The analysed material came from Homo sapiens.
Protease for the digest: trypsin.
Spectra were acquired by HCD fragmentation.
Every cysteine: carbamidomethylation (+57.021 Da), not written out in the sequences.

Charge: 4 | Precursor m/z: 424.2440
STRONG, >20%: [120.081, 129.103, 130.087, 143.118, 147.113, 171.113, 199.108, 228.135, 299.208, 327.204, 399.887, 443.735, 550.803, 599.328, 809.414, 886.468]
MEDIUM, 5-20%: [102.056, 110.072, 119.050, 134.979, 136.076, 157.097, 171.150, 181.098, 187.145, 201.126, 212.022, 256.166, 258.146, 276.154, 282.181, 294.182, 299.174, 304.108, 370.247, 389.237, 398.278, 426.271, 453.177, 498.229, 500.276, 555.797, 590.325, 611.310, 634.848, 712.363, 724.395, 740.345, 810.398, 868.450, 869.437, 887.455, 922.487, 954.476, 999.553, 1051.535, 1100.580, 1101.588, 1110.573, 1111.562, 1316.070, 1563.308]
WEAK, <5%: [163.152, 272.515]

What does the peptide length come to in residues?
16 residues long.

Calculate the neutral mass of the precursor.
It is 1692.947 Da, since (m/z − 1.00728) × 4 gives that value.

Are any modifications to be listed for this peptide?
No reportable modification.

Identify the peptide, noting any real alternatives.
VAGVVAPTLPREDLEK - 0.99

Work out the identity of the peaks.
102.056 is E immonium | 129.103 is y1-H2O | 130.087 is y1-NH3 | 143.118 is a2 | 147.113 is y1 | 157.097 is internal GV | 171.113 is b2 | 181.098 is internal PT-H2O | 199.108 is internal PT | 228.135 is b3 | 256.166 is internal GVV | 258.146 is y2-H2O | 276.154 is y2 | 299.208 is a4 | 327.204 is b4 | 389.237 is y3 | 398.278 is a5 | 399.887 is y10+++ | 426.271 is b5 | 443.735 is y7++ | 498.229 is internal PRED | 500.276 is y8++ | 550.803 is y9++ | 590.325 is y10-H2O++ | 599.328 is y10++ | 634.848 is y11++ | 868.450 is y7-H2O | 869.437 is y7-NH3 | 886.468 is y7 | 999.553 is y8

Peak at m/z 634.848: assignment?
The peak at m/z 634.848 is assigned to y11++, which represents the last 11 residues (APTLPREDLEK), charge 2+.